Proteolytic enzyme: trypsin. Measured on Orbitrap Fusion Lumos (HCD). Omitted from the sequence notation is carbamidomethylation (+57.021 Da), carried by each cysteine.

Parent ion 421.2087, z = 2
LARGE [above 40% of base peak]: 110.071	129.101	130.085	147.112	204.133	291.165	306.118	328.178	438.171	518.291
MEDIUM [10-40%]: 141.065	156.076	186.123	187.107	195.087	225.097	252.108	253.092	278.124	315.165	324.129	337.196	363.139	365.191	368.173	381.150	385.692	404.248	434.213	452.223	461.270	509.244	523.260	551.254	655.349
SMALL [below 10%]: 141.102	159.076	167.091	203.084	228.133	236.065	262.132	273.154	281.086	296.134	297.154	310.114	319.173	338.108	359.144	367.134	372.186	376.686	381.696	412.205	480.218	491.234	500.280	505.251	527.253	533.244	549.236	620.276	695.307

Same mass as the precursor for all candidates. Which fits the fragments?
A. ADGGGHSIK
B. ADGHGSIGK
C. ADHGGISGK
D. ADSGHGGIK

The answer is C, ADHGGISGK.

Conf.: 99%
Assignments: 147.11 is y1 | 204.13 is y2 | 291.17 is y3 | 404.25 is y4 | 461.27 is y5 | 518.29 is y6 | 655.35 is y7 | 328.18 is y7^2 | 385.69 is y8^2 | 324.13 is b3 | 381.15 is b4 | 438.17 is b5 | 551.25 is b6 | 695.31 is b8 | 129.10 is y1-18 | 130.09 is y1-17 | 186.12 is y2-18 | 187.11 is y2-17 | 273.15 is y3-18 | 500.28 is y6-18 | 319.17 is y7-18^2 | 376.69 is y8-18^2 | 306.12 is b3-18 | 363.14 is b4-18 | 533.24 is b6-18 | 620.28 is b7-18 | 159.08 is a2 | 296.13 is a3 | 523.26 is a6 | 412.21 is precursor-18^2 | 167.09 is internal HG-28 | 195.09 is internal HG | 225.10 is internal DH-28 | 228.13 is internal GGI | 252.11 is internal HGG | 253.09 is internal DH | 310.11 is internal DHG | 315.17 is internal GGIS | 365.19 is internal HGGI | 367.13 is internal DHGG | 110.07 is imm(H)